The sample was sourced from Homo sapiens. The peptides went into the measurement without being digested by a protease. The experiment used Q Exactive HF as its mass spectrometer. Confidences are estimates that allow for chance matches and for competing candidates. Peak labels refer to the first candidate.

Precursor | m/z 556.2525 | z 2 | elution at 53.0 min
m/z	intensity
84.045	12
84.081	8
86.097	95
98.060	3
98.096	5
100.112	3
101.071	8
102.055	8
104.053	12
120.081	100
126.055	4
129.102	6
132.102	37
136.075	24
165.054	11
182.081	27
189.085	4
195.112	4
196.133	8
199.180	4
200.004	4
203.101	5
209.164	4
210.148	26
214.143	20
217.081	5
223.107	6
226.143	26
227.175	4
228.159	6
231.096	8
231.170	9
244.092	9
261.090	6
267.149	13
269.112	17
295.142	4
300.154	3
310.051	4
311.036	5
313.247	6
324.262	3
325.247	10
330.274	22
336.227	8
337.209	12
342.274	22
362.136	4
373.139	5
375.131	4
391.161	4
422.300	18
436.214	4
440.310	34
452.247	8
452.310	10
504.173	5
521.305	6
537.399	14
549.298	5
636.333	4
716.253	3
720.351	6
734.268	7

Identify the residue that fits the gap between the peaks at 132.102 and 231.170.
The two peaks differ by 99.068; this matches valine (V), residue mass 99.068.

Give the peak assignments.
132.102  y1 +L
231.170  y2 +V
231.096  b2 +TE
362.136  b3 +M
734.268  b6 +ENE
716.253  b6-H2O
203.101  a2
375.131  internal-MEN
391.161  internal-NEF
504.173  internal-EMEN
84.045  immonium E-H2O
86.097  immonium L/I
102.055  immonium E
104.053  immonium M
120.081  immonium F

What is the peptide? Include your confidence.
TEMENEFVL (confidence 0.98)

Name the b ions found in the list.
b2, b3 and b6.

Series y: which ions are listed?
y1 and y2.